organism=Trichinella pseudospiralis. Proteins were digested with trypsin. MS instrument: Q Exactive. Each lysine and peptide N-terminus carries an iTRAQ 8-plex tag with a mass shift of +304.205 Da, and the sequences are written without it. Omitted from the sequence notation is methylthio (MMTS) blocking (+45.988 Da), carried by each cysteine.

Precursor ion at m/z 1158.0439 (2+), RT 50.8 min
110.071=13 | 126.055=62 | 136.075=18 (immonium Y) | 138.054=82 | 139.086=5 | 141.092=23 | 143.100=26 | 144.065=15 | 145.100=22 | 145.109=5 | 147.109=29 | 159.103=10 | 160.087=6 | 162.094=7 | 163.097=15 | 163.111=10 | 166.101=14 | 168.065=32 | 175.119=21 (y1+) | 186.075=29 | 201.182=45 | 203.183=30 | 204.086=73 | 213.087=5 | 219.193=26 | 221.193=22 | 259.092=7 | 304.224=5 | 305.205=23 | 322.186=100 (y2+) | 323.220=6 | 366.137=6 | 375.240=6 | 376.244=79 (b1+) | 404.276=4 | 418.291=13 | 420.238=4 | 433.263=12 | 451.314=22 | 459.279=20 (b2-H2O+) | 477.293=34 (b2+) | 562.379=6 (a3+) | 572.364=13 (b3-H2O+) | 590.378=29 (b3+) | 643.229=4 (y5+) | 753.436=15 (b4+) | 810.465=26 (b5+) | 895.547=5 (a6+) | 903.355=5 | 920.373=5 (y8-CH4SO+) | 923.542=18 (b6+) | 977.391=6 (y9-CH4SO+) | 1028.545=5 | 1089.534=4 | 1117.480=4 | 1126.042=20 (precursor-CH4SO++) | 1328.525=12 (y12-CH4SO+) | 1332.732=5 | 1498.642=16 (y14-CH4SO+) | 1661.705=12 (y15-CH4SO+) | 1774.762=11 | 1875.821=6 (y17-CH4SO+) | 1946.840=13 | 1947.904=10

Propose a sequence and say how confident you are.
ATLYGITSYGPPM[+15.9949]CGDFR (confidence 98%)

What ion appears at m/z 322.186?
The signal at m/z 322.186 is annotated y2+: the last 2 residues (FR), charge 1+.